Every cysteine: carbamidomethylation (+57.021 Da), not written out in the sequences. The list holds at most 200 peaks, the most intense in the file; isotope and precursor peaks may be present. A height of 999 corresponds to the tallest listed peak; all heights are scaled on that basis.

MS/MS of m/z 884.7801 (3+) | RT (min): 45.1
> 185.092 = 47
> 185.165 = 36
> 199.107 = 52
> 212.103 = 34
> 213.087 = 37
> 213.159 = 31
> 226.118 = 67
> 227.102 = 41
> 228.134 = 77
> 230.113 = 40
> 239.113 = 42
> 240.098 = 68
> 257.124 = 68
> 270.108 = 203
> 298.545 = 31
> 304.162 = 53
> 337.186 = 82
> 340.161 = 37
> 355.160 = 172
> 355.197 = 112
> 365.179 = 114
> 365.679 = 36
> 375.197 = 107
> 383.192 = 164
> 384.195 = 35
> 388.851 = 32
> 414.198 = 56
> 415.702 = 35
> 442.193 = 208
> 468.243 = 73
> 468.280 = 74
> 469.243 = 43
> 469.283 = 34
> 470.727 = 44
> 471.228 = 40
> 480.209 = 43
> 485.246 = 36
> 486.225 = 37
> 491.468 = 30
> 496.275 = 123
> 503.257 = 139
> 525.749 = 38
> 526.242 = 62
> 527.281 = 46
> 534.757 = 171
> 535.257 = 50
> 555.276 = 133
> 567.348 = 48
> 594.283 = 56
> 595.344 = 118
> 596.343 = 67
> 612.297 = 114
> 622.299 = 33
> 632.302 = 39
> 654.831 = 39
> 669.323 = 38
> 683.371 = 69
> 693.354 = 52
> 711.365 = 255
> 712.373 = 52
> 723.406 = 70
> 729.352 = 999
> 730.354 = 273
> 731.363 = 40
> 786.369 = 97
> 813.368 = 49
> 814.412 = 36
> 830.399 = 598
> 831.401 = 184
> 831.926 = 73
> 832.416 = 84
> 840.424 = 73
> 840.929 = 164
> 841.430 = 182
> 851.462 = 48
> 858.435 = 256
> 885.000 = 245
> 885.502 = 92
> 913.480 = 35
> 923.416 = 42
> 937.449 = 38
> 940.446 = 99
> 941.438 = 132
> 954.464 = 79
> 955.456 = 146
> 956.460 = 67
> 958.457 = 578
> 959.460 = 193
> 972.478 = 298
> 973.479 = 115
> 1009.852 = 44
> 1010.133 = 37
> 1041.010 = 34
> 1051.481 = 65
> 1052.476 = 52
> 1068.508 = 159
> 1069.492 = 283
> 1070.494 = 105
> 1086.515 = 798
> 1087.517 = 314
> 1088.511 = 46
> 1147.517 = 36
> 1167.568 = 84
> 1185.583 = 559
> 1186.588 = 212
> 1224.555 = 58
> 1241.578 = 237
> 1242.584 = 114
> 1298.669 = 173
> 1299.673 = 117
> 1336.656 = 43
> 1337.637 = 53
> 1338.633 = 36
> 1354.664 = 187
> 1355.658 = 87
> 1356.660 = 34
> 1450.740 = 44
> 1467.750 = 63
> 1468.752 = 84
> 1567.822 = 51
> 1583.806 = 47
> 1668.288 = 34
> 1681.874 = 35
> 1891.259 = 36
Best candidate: SPQELGVFNPN[+0.9840]GLLVQQTPEQAER 0.95
Modified residues: deamidation on N11
Monoisotopic mass: 2651.3191 Da
Mass error: -0.2 ppm
Share of listed intensity explained: 86%
Backbone bonds with an ion: 19 of 23
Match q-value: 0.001
Assignments:
ion	m/z
y2	304.162
y3	375.197
y4	503.257
y5	632.302
y6	729.352
y6++	365.179
y7	830.399
y7++	415.702
y8	958.457
y9	1086.515
y10	1185.583
y11	1298.669
y14	1583.806
y15++	840.929
b2	185.092
b4	442.193
b5	555.276
b6	612.297
b7	711.365
b8	858.435
b9	972.478
b12	1241.578
b13	1354.664
b14	1467.750
y4-H2O	485.246
y4-NH3	486.225
y7-NH3	813.368
y8-H2O	940.446
y8-NH3	941.438
y8-H2O++	470.727
y9-H2O	1068.508
y9-NH3	1069.492
y9-H2O++	534.757
y10-H2O	1167.568
y15-H2O++	831.926
y15-NH3++	832.416
y19-NH3++	1041.010
b6-H2O	594.283
b7-H2O	693.354
b8-H2O	840.424
b9-H2O	954.464
b9-NH3	955.456
b12-NH3	1224.555
b13-H2O	1336.656
b13-NH3	1337.637
a4	414.198
a5	527.281
a7	683.371
LV-CO internal	185.165
TP internal	199.107
NP internal	212.103
PN[+0.9840] internal	213.087
LV internal	213.159
PQ internal	226.118
PE internal	227.102
VQ internal	228.134
QT internal	230.113
QQ internal	257.124
PN[+0.9840]G internal	270.108
PQE internal	355.160
PN[+0.9840]GL internal	383.192
PQEL internal	468.243
PN[+0.9840]GLL internal	496.275
PN[+0.9840]GLLV internal	595.344
y6++ iso1	365.679
PN[+0.9840]GL internal iso1	384.195
PQEL internal iso1	469.243
y8-H2O++ iso1	471.228
y9-H2O++ iso1	535.257
PN[+0.9840]GLLV internal iso1	596.343
b7 iso1	712.373
y6 iso1	730.354
y6 iso2	731.363
y7 iso1	831.401
y15++ iso1	841.430
b9-NH3 iso1	956.460
y8 iso1	959.460
b9 iso1	973.479
y9-NH3 iso1	1070.494
y9 iso1	1087.517
y9 iso2	1088.511
y10 iso1	1186.588
b12 iso1	1242.584
y11 iso1	1299.673
b13-NH3 iso1	1338.633
b13 iso1	1355.658
b13 iso2	1356.660
b14 iso1	1468.752

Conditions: Origin (species): Thermochaetoides thermophila. Conditions of this sample: material: purified mitochondrial complex I. Digestion was done with trypsin. Fragment spectra were generated by HCD and measured on Orbitrap Fusion Lumos.